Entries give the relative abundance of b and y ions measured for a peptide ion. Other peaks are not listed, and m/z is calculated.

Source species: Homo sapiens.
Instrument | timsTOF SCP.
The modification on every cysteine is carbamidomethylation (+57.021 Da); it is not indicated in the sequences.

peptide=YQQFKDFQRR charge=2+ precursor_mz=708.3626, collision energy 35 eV
    1124.596 | 9999 "y8"
    849.469 | 6625 "y6"
    810.378 | 9247 "b6"
    721.374 | 4250 "y5"
    695.351 | 3874 "b5"
    606.347 | 5751 "y4"
    459.279 | 2624 "y3"
    420.188 | 7250 "b3"
    292.129 | 6625 "b2"

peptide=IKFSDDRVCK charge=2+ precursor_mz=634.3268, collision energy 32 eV
    1154.562 | 3974 "y9"
    1026.467 | 6537 "y8"
    792.367 | 5898 "y6"
    706.341 | 5771 "b6"
    677.340 | 6537 "y5"
    591.314 | 9999 "b5"
    389.255 | 3332 "b3"

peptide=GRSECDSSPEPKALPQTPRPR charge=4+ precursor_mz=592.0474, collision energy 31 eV
    1035.606 | 4494 "y9"
    879.326 | 8427 "b8"
    851.485 | 4943 "y7"
    792.294 | 5844 "b7"
    754.432 | 5732 "y6"
    705.262 | 4831 "b6"
    701.307 | 6406 "b13++"
    695.402 | 8539 "y12++"
    630.880 | 6630 "y11++"
    626.373 | 2922 "y5"
    590.235 | 4382 "b5"
    582.354 | 8988 "y10++"
    553.214 | 6069 "b10++"
    525.326 | 4943 "y4"
    518.307 | 9999 "y9++"
    430.204 | 7753 "b4"
    426.246 | 4157 "y7++"
    301.162 | 6069 "b3"

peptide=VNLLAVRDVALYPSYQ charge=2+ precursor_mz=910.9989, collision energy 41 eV
    1327.773 | 1125 "b12"
    1164.710 | 1562 "b11"
    980.589 | 3562 "b9"
    881.520 | 4250 "b8"
    841.409 | 625 "y7"
    770.372 | 3686 "y6"
    766.493 | 562 "b7"
    657.288 | 4375 "y5"
    610.392 | 2250 "b6"
    494.225 | 9999 "y4"
    440.287 | 3061 "b4"
    397.172 | 5312 "y3"
    327.203 | 3437 "b3"
    310.140 | 3000 "y2"

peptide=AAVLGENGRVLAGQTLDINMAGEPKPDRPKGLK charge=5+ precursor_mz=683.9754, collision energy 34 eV
    1208.675 | 1310 "b13"
    1135.695 | 893 "y10"
    1040.565 | 1666 "y19++"
    1012.533 | 2322 "b20++"
    990.041 | 3332 "y18++"
    933.499 | 2440 "y17++"
    910.547 | 5000 "y8"
    875.985 | 1964 "y16++"
    868.464 | 536 "b9"
    819.443 | 9999 "y15++"
    762.422 | 1666 "y14++"
    698.467 | 1608 "y6"
    696.902 | 3510 "y13++"
    655.341 | 3928 "b7"
    604.841 | 5180 "b13++"
    576.330 | 4404 "b12++"
    568.351 | 3808 "y10++"
    484.270 | 2678 "b10++"
    355.234 | 3510 "b4"
    317.218 | 1964 "y3"
    242.150 | 3154 "b3"

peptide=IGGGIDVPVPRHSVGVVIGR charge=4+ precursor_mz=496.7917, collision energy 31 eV
    923.542 | 3371 "y9"
    793.960 | 3728 "y15++"
    786.483 | 2780 "y8"
    736.446 | 2367 "y14++"
    721.399 | 592 "b15++"
    699.451 | 4143 "y7"
    686.912 | 8935 "y13++"
    638.386 | 7753 "y12++"
    600.383 | 2839 "y6"
    588.852 | 3906 "y11++"
    543.361 | 651 "y5"
    531.309 | 3728 "b11++"
    444.293 | 4379 "y4"
    345.224 | 9999 "y3"
    285.156 | 6923 "b4"
    228.134 | 3195 "b3"

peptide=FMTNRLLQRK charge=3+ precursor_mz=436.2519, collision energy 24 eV
    657.441 | 1750 "y5"
    650.308 | 484 "b5"
    580.821 | 987 "b9++"
    580.340 | 5327 "y9++"
    544.357 | 856 "y4"
    514.820 | 9999 "y8++"
    464.296 | 1340 "y7++"
    431.272 | 223 "y3"
    407.275 | 1509 "y6++"
    279.116 | 893 "b2"

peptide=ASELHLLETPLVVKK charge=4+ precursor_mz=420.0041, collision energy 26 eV
    683.481 | 7558 "y6"
    651.346 | 2927 "b6"
    538.262 | 7680 "b5"
    374.276 | 9999 "y3"
    326.177 | 6708 "b6++"
    275.208 | 6952 "y2"

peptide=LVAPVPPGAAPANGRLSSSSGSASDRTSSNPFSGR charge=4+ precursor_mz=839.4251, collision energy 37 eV
    1108.549 | 9091 "y10"
    952.448 | 4025 "y9"
    893.901 | 9999 "y18++"
    851.401 | 5063 "y8"
    655.808 | 7011 "y12++"
    577.371 | 6103 "b6"
    480.318 | 6103 "b5"
    381.250 | 9091 "b4"
    284.197 | 4284 "b3"